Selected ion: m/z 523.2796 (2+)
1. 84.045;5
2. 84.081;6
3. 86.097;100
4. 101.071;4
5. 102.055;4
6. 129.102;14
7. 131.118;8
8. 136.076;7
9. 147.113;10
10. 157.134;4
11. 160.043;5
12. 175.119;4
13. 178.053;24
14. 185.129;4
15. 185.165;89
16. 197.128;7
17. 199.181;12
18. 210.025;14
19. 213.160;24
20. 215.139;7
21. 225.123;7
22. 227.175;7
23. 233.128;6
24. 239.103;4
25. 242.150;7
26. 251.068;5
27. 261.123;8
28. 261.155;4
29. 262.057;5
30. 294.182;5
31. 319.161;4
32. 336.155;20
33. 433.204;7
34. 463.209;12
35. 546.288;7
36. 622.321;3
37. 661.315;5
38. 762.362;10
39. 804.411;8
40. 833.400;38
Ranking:
- VIATDINGDK [99%]
Mods: none | Chemical formula: C44H76N12O17 | Calculated mass: 1044.5451 Da | Matched intensity: 61% | From protein: Dehydrogenase/reductase SDR family member 6 (PLOB_00009795, A0ABN8NG99) | Location: 35-44 | Taxon: Porites lobata | Termini: one end was not made by the enzyme
Peak identities:
mz,ion
84.081,immonium K-NH3
86.097,immonium L/I
129.102,y1-H2O
147.113,y1
157.134,int IA-CO
185.129,int IA
185.165,a2
213.160,b2
319.161,y3
433.204,y4
546.288,y5
661.315,y6
762.362,y7
833.400,y8

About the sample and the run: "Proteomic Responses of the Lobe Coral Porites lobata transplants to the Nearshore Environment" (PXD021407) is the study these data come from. In terms of species, the sample is from Porites lobata. Reciprocal transplant experiment with lobe coral colonies from a polluted nearshore site and a less polluted offshore site, testing whether the populations are locally adapted. Fragments of three colonies per population were back- or cross-transplanted for 30 days (4 origin-by-site treatments) and the coral host proteome was compared. Recorded for this sample: material: coral fragment; extract: host S9 post-mitochondrial protein fraction, tryptic digest. Protein cleavage by trypsin. Spectra were acquired by HCD fragmentation; the instrument was Q Exactive.